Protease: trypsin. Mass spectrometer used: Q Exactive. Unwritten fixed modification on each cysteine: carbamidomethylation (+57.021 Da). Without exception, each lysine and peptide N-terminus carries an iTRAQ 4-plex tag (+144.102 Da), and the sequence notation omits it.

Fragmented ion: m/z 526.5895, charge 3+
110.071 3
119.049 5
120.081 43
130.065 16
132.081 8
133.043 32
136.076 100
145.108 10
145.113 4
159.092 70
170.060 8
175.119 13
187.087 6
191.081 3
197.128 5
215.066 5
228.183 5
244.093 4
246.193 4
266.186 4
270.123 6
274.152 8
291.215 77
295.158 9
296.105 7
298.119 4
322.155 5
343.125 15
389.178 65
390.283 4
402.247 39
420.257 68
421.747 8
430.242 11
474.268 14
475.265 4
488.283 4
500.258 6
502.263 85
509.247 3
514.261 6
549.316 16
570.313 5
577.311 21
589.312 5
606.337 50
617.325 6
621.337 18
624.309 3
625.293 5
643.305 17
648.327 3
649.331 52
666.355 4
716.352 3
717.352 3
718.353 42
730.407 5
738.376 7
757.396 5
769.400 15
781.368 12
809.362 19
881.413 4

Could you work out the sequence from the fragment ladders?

Precursor m/z 526.5895, charge 3+, neutral mass 1576.747 Da.

y series, reading in from the C-terminus, initial value water plus a proton (19.018):
y1 291.215: +272.197 = K(+144.10)
y2 420.257: +129.042 = E
y3 606.337: +186.080 = W
y4 769.400: +163.063 = Y
Step from the final y ion to the whole peptide (MH+): 808.35 = residues not identified by this step

From a start of one proton (1.007), the b ions read from the N-terminal end:
b1 274.152: +273.145 = E with the terminal +144.10
b2 389.178: +115.026 = D
b3 502.263: +113.085 = L/I
b4 649.331: +147.068 = F
b5 809.362: +160.031 = C(+57.02)

The match is the peptide EDLFCYWEK. Its calculated mass is 1576.748 Da. These steps cannot tell L from I.

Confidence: high, 99%
Ions assigned: immonium F at 120.081 | immonium C(cam) at 133.043 | immonium Y at 136.076 | cleaved tag at 145.108 | immonium W at 159.092 | b1 at 274.152 | y1 at 291.215 | y3-NH3²⁺ at 295.158 | b2 at 389.178 | y2-H2O at 402.247 | y2 at 420.257 | a3 at 474.268 | b3 at 502.263 | y3-NH3 at 589.312 | y3 at 606.337 | a4 at 621.337 | b4 at 649.331 | y4 at 769.400 | a5 at 781.368 | b5 at 809.362